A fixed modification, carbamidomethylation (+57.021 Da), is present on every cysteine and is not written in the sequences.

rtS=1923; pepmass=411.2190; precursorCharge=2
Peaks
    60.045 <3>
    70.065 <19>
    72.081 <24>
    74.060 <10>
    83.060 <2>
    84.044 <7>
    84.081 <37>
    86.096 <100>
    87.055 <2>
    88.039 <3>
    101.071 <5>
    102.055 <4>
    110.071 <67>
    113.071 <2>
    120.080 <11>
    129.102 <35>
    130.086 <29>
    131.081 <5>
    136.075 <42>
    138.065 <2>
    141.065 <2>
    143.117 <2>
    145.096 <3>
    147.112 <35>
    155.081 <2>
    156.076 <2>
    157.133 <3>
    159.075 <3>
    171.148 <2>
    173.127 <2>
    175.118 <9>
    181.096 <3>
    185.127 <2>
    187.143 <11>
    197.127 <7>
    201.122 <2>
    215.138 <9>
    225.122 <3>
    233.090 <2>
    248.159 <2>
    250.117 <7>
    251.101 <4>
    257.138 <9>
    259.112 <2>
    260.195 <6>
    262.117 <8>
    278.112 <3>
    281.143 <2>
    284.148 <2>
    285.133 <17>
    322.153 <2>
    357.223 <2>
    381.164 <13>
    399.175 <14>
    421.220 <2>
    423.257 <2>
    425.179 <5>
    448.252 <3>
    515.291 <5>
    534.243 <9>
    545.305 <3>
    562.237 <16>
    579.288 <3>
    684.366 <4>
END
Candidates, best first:
#1 FGGHYLK - 75%
Annotation: 86.096: imm. L/I, 110.071: imm. H, 136.075: imm. Y, 84.081: imm. K-NH3, 147.112: y1, 129.102: y1-H2O, 130.086: y1-NH3, 562.237: b5, 399.175: b4, 381.164: b4-H2O, 120.080: imm. F, 534.243: a5, 262.117: b3, 260.195: y2, 423.257: y3

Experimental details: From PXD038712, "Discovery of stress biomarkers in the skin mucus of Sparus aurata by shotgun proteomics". Sample source (organism): Sparus aurata. Sample conditions: material: skin mucus; treatment: hypoxia. Enzymatic digestion was performed using trypsin. The mass spectrometer used for acquisition was Q Exactive.